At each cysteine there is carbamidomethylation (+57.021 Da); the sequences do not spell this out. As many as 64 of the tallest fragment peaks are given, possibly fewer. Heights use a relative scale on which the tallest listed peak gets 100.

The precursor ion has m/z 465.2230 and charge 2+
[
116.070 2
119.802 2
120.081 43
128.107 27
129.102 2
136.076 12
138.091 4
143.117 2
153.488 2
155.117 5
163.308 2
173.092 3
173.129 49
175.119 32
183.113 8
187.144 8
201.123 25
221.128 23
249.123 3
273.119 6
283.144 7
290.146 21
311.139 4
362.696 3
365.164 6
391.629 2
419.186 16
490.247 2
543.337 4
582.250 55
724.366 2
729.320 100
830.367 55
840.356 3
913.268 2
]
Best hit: VTFYEDR
Probability: 0.99
Other candidates: none close
Precursor error: +2.6 ppm | Share of listed intensity explained: 86% | Cleavages seen: 6 of 6 | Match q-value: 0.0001 | Order not fixed by the main ion series: none
Ion assignments: y1+ at 175.119; y2+ at 290.146; y3+ at 419.186; y4+ at 582.250; y5+ at 729.320; y5++ at 365.164; y6+ at 830.367; b2+ at 201.123; y2-NH3+ at 273.119; b2-H2O+ at 183.113; a2+ at 173.129; internal-TF-CO at 221.128; internal-TF at 249.123; internal-FY-CO at 283.144; internal-FY at 311.139; immonium F at 120.081; immonium Y at 136.076

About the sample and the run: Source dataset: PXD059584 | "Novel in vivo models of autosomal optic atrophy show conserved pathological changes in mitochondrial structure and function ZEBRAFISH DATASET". Material from Danio rerio was analysed. The study tests how loss of Opa1, the gene behind autosomal optic atrophy, affects mitochondrial proteins in vivo, using zebrafish opa1 crispant larvae. Heads of opa1 crispant and buffer-injected control larvae at about 123 hours post fertilisation were compared by label-free proteomics. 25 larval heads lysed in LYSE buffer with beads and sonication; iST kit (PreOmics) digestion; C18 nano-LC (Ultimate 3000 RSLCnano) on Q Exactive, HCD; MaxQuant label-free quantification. Sample conditions: material: larval heads. Proteolysis: trypsin. The data come from Q Exactive. Where isotope peaks gave a fragment's charge, it was converted to its singly charged m/z.